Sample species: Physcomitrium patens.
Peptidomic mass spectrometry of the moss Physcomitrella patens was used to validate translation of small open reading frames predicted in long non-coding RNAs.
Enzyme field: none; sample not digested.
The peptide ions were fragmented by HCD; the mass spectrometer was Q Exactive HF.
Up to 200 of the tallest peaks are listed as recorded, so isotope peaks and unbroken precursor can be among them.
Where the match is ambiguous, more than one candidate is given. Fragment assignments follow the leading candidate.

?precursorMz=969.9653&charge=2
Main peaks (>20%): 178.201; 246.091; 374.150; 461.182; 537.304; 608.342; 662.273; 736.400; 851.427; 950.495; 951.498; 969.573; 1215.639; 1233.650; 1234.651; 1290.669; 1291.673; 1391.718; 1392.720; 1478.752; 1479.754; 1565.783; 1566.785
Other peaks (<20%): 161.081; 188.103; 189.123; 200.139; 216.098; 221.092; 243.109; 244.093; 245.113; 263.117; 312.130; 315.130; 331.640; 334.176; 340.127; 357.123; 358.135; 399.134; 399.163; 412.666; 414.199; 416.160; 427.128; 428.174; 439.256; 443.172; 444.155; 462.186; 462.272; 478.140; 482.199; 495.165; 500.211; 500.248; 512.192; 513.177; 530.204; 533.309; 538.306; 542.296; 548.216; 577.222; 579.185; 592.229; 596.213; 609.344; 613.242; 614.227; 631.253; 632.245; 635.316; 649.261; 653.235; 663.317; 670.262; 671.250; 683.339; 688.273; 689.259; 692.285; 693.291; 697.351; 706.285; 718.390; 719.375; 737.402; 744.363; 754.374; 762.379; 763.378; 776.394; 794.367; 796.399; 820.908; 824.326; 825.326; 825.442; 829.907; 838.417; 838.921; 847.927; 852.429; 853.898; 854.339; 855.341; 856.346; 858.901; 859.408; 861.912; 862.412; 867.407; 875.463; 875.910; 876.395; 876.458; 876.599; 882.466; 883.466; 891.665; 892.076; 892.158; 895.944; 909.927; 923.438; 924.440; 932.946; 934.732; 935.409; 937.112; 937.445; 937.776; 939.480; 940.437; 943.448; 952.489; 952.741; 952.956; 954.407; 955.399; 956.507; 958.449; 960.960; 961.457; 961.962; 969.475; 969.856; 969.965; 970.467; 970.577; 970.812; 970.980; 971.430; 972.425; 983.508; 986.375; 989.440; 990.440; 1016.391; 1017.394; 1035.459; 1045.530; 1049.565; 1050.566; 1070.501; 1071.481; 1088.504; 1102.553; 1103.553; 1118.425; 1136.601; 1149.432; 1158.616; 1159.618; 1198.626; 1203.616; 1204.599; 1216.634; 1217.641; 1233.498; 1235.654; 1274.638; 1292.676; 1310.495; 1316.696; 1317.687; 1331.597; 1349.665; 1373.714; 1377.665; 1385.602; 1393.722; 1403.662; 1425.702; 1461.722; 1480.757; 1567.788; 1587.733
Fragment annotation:
* 188.103 = int QS-CO
* 189.123 = y2
* 200.139 = int AK
* 216.098 = int QS
* 221.092 = int GY
* 243.109 = int NQ
* 244.093 = int DQ
* 246.091 = b2
* 315.130 = int DQA
* 334.176 = y3-H2O
* 357.123 = b3-NH3
* 374.150 = b3
* 414.199 = int VDQA
* 443.172 = b4-H2O
* 444.155 = b4-NH3
* 461.182 = b4
* 462.186 = b4 13C
* 462.272 = int KGYL
* 530.204 = b5-H2O
* 537.304 = y5
* 538.306 = y5 13C
* 548.216 = b5
* 608.342 = y6
* 609.344 = y6 13C
* 631.253 = b6-H2O
* 649.261 = b6
* 688.273 = b7-H2O
* 689.259 = b7-NH3
* 706.285 = b7
* 719.375 = y7-NH3
* 736.400 = y7
* 737.402 = y7 13C
* 838.417 = y17-H2O(2+)
* 838.921 = y17-H2O(2+) 13C
* 851.427 = y8
* 852.429 = y8 13C
* 875.910 = b17(2+)
* 923.438 = b18-H2O(2+)
* 950.495 = y9
* 951.498 = y9 13C
* 960.960 = precursor-H2O(2+)
* 961.457 = precursor-NH3(2+)
* 961.962 = precursor-NH3(2+) 13C
* 969.965 = precursor(2+)
* 970.467 = precursor(2+) 13C
* 989.440 = b10
* 990.440 = b10 13C
* 1049.565 = y10
* 1050.566 = y10 13C
* 1070.501 = b11-H2O
* 1071.481 = b11-NH3
* 1088.504 = b11
* 1136.601 = y11
* 1215.639 = y12-H2O
* 1216.634 = y12-H2O 13C
* 1217.641 = y12-H2O 13C2
* 1233.650 = y12
* 1234.651 = y12 13C
* 1235.654 = y12 13C2
* 1290.669 = y13
* 1291.673 = y13 13C
* 1292.676 = y13 13C2
* 1331.597 = b13
* 1373.714 = y14-H2O
* 1385.602 = b14-NH3
* 1391.718 = y14
* 1392.720 = y14 13C
* 1393.722 = y14 13C2
* 1461.722 = y15-NH3
* 1478.752 = y15
* 1479.754 = y15 13C
* 1480.757 = y15 13C2
* 1565.783 = y16
* 1566.785 = y16 13C
* 1567.788 = y16 13C2
* 1587.733 = b16
Proposed peptide: MNQSSTGPSVVDQAKGYLG
Estimated probability: 99%
Formula: C81H131N23O30S
Precursor mass error: +0.4 ppm
Share of listed intensity explained: 61%
Cleavages seen: 15 of 18
From protein: Uncharacterized protein (LOC112287689, A0A7I4A3M9)
Protein's organism: Physcomitrium patens